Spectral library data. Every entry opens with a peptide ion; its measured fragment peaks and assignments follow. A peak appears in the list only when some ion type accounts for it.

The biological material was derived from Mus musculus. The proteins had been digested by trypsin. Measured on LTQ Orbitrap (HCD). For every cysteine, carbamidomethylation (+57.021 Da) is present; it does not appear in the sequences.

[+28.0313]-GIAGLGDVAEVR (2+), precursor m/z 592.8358
```text
157.108,21 y1-H2O+
158.093,54 y1-NH3+
171.149,758 a2+
175.119,427 y1+
199.144,267 b2+
257.161,23 y2-NH3+
270.181,182 b3+
274.188,237 y2+
300.154,25 internal-VAE
327.203,287 b4+
343.160,34 internal-GLGD
403.230,23 y3+
412.293,52 a5+
440.286,33 b5+
474.265,58 y4+
573.335,445 y5+
612.337,53 b7+
688.365,84 y6+
745.383,411 y7+
858.466,126 y8+
915.490,433 y9+
986.527,1000 y10+
1099.612,663 y11+
```
Match confidence: high, 90%

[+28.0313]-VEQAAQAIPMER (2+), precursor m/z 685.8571
```text
158.092,56 y1-NH3+
175.119,344 y1+
515.231,123 y4-NH3+
532.257,116 y4+
645.337,51 y5+
844.442,80 y7+
915.486,75 y8+
986.509,66 y9+
1097.542,52 y10-NH3+
1114.570,161 y10+
1225.596,84 y11-H2O+
1243.611,1000 y11+
```
Match confidence: high, 90%

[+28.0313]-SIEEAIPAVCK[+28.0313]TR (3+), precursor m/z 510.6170
```text
158.091,38 y1-NH3+
175.119,262 y1+
201.160,134 a2+
215.139,100 internal-IE-CO
229.154,45 b2+
243.134,149 internal-IE
259.093,57 internal-EE
312.119,59 internal-EEA-H2O
330.130,123 internal-EEA
358.197,41 b3+
372.176,98 internal-IEE
430.245,380 y7++
443.212,122 internal-IEEA
486.788,38 y8++
487.235,65 b4+
558.276,90 b5+
592.324,81 y4+
671.363,52 b6+
691.399,60 y5+
707.888,66 y12++
762.430,68 y6+
842.453,113 y7-NH3+
859.483,1000 y7+
972.573,72 y8+
1043.610,74 y9+
1172.650,70 y10+
```
Match confidence: high, 90%

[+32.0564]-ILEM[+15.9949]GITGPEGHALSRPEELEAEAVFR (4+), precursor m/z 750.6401
```text
118.153,232 a1+
175.120,233 y1+
318.148,79 internal-M[+15.9949]GI
447.191,84 internal-LEM[+15.9949]G
492.296,141 y4+
692.370,109 y6+
788.445,267 b7-H2O+
822.430,72 y23+++
823.431,178 y14++
858.949,267 y15++
927.474,88 y16++
927.976,165 y16++ isotope
934.492,83 y8+
955.995,237 y17++
956.493,378 y17++ isotope
1020.517,74 y18++
1069.035,184 y19++
1069.537,438 y19++ isotope
1097.551,410 y20++
1098.047,667 y20++ isotope
1139.076,87 y21-H2O++
1148.083,639 y21++
1148.578,1000 y21++ isotope
1233.136,181 y23++
```
Match confidence: high, 90%